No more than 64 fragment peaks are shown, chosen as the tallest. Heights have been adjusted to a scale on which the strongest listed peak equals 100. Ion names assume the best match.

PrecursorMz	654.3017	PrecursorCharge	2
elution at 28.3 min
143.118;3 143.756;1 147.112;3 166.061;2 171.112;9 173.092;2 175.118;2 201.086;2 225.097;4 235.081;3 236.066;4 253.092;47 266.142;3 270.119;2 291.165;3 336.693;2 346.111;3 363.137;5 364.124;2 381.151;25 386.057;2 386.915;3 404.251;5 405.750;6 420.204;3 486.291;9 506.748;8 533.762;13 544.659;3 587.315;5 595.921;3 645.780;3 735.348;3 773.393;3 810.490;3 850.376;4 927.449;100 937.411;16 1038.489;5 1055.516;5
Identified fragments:
y(1)	175.118
y(5)	587.315
y(8)	927.449
y(9)	1055.516
b(2)	253.092
b(3)	381.151
y(9)-NH3	1038.489
b(2)-H2O	235.081
b(3)-H2O	363.137
b(3)-NH3	364.124
a(2)	225.097
Best candidate: DHQPNESPVER (0.90)
Modifications: none; Elemental formula: C53H82N18O21; Intensity explained: 61%; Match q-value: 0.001; Neutral mass: 1306.589 Da; Order not fixed by the main ion series: D1-H2, P4-E6, S7-E10

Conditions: Sample origin: Arabidopsis thaliana. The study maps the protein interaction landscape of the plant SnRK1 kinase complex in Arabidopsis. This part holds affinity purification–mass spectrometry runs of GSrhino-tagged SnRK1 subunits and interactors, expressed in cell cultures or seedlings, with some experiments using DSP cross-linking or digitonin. GSrhino tag affinity purification on IgG magnetic beads from total protein extracts (some with DSP cross-linking or digitonin, or TAP), on-bead or in-solution Trypsin/Lys-C digestion, label-free LC-MS/MS on LTQ Orbitrap Velos or Q Exactive. enzyme=trypsin.